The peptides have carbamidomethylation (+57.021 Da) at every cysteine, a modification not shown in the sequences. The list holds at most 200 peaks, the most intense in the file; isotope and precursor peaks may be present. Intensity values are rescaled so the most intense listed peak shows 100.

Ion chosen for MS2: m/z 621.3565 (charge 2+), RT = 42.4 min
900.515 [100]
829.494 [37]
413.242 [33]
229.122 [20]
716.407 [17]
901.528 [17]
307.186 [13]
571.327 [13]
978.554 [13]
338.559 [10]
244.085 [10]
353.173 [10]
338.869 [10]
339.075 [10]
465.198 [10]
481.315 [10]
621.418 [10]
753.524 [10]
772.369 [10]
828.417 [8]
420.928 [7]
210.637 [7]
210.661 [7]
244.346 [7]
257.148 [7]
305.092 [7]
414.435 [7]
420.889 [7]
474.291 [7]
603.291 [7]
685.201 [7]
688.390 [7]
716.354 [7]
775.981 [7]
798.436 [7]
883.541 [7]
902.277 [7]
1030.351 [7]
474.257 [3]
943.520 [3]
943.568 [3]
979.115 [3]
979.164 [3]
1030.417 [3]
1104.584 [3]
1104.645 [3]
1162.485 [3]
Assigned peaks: 229.12 -> b2+; 413.24 -> b4+; 474.26 -> y4+; 603.29 -> y5+; 716.41 -> y6+; 829.49 -> y7+; 900.52 -> y8+; 901.53 -> y8+ M+1
Leading candidate: DLIAILEDAIR
Assignment confidence: near certain, 99%
Mods: none | Elemental formula: C55H96N14O18 | Theoretical neutral mass: 1240.7027 Da | Intensity explained: 45% | From protein: Chaperonin Cpn60 (COLO4_07520, A0A1R3KJF8) | Measured neutral mass: 1240.698 Da | Order not fixed by the main ion series: D1-L2, D8-R11

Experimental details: Species of origin: Corchorus olitorius. Protease used: trypsin. Measurements were performed with TripleTOF 6600 as the instrument.